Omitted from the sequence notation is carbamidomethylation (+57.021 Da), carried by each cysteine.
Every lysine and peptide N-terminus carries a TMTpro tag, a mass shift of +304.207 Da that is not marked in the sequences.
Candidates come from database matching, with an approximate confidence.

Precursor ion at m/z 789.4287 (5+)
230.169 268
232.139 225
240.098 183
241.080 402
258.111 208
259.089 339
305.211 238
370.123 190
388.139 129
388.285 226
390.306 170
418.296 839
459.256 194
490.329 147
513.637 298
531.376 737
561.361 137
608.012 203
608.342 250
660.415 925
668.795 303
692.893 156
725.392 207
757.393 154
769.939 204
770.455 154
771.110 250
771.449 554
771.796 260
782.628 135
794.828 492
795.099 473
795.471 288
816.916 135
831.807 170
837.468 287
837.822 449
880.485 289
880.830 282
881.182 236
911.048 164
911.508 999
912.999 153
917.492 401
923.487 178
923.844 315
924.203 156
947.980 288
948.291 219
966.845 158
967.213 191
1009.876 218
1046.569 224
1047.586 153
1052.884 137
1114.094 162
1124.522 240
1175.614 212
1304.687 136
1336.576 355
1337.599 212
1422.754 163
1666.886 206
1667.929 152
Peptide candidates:
* ILEQEEEEEQAGKPGEPSKKEEGR (very likely)
Modifications: only the fixed ones
Molecular formula: C145[13C]28H284N36[15N]8O58
Error: -6.5 ppm
Cleavages seen: 12 of 23
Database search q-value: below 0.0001
Source protein: Serrate RNA effector molecule homolog (SRRT, Q9BXP5)
Organism: Homo sapiens
Fragment ions:
232.139 → y2
305.211 → intact tag
390.306 → a1
418.296 → b1
513.637 → y8³⁺
531.376 → b2
561.361 → internal-AGK
608.012 → y11³⁺
608.342 → y11³⁺ isotope
660.415 → b3
769.939 → y8²⁺
770.455 → b4-H2O
771.110 → y13³⁺
771.449 → b4-NH3
837.468 → y15³⁺
880.485 → y16³⁺
911.508 → y11²⁺
1046.569 → b6
1175.614 → b7
1667.929 → y9

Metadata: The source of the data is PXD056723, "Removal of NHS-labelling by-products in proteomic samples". Organisms in this study: Homo sapiens and Bos taurus. Experimental condition: strain: Expi293; material: cell line tryptic peptides; treatment: Tris quench. For digestion, trypsin was used. Run on Orbitrap Ascend, fragmented with HCD.